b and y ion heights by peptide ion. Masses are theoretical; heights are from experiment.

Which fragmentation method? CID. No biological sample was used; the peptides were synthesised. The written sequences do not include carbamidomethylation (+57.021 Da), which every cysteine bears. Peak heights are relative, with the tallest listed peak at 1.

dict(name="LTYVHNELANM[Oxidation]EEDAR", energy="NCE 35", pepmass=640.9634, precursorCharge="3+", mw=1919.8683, peak_list=[(215.139,0.07,"b2+"),(245.616,0.01,"y4++"),(246.156,0.34,"y2+"),(361.183,0.14,"y3+"),(383.655,0.10,"y6++"),(429.211,0.05,"b7++"),(440.677,0.44,"y7++"),(476.195,0.45,"y8++"),(477.271,0.10,"b4+"),(485.753,0.16,"b8++"),(490.226,0.30,"y4+"),(521.272,0.21,"b9++"),(532.737,0.12,"y9++"),(578.293,0.13,"b10++"),(597.259,0.06,"y10++"),(614.330,0.39,"b5+"),(619.268,0.92,"y5+"),(651.811,0.22,"b11++"),(654.280,0.03,"y11++"),(716.332,0.25,"b12++"),(722.810,0.11,"y12++"),(728.373,0.02,"b6+"),(766.304,0.27,"y6+"),(772.344,0.19,"y13++"),(780.854,0.11,"b13++"),(838.367,0.46,"b14++"),(853.876,1.00,"y14++"),(857.415,0.19,"b7+"),(873.886,0.04,"b15++"),(880.346,0.42,"y7+"),(904.399,0.17,"y15++"),(951.384,0.24,"y8+"),(970.499,0.29,"b8+"),(1041.536,0.39,"b9+"),(1064.468,0.01,"y9+"),(1155.579,0.07,"b10+")])

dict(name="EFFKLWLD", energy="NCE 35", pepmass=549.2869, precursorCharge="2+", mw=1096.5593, peak_list=[(247.129,1.00,"y2+"),(277.118,0.10,"b2+"),(411.231,0.18,"y6++"),(424.187,0.08,"b3+"),(426.226,0.08,"b6++"),(433.208,0.69,"y3+"),(482.768,0.59,"b7++"),(484.766,0.10,"y7++"),(665.366,0.08,"b5+"),(674.387,0.54,"y5+"),(821.456,0.41,"y6+"),(851.445,0.18,"b6+"),(964.529,0.13,"b7+")])

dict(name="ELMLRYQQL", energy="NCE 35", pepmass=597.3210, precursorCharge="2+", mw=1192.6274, peak_list=[(243.134,0.33,"b2+"),(260.160,0.33,"y2+"),(354.195,0.02,"y5++"),(374.174,0.11,"b3+"),(388.219,0.07,"y3+"),(403.715,0.08,"b6++"),(410.737,0.07,"y6++"),(467.744,0.22,"b7++"),(476.258,0.25,"y7++"),(487.258,0.06,"b4+"),(531.774,1.00,"b8++"),(532.800,0.47,"y8++"),(551.282,0.29,"y4+"),(643.360,0.27,"b5+"),(707.383,0.40,"y5+"),(806.423,0.14,"b6+"),(820.468,0.34,"y6+"),(934.482,0.52,"b7+"),(951.508,0.27,"y7+"),(1062.540,0.05,"b8+")])

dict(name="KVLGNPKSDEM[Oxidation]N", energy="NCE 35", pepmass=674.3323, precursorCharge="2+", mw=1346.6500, peak_list=[(228.171,0.06,"b2+"),(280.096,0.06,"y2+"),(341.255,0.19,"b3+"),(370.150,0.06,"y6++"),(398.276,0.14,"b4+"),(409.139,0.14,"y3+"),(512.319,0.42,"b5+"),(524.166,0.12,"y4+"),(534.788,0.07,"b10++"),(560.751,0.23,"y10++"),(608.306,0.68,"b11++"),(609.372,0.16,"b6+"),(610.285,0.36,"y11++"),(611.198,0.26,"y5+"),(737.467,0.39,"b7+"),(739.293,0.07,"y6+"),(824.499,0.26,"b8+"),(836.345,1.00,"y7+"),(939.526,0.94,"b9+"),(950.388,0.33,"y8+"),(1007.410,0.61,"y9+"),(1068.568,0.52,"b10+"),(1120.494,0.78,"y10+"),(1215.604,0.07,"b11+"),(1219.562,0.46,"y11+")])

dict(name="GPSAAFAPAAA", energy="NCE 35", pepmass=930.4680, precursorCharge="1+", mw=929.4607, peak_list=[(329.182,0.08,"y4+"),(384.188,0.02,"b5+"),(400.219,0.12,"y5+"),(531.256,0.12,"b6+"),(547.287,0.06,"y6+"),(602.293,1.00,"b7+"),(618.325,0.02,"y7+"),(689.362,0.02,"y8+"),(699.346,0.06,"b8+"),(770.383,0.24,"b9+"),(776.394,0.01,"y9+"),(841.420,0.99,"b10+")])

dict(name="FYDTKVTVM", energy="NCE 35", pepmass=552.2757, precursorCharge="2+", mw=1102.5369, peak_list=[(249.127,0.08,"y2+"),(311.139,0.28,"b2+"),(350.174,0.02,"y3+"),(426.166,0.11,"b3+"),(428.216,0.04,"b7++"),(449.243,0.04,"y4+"),(477.750,0.11,"b8++"),(478.742,0.02,"y8++"),(527.214,0.07,"b4+"),(577.338,0.06,"y5+"),(655.309,0.07,"b5+"),(678.385,0.16,"y6+"),(754.377,0.07,"b6+"),(793.412,1.00,"y7+"),(855.425,0.16,"b7+"),(954.493,0.44,"b8+"),(956.476,0.05,"y8+")])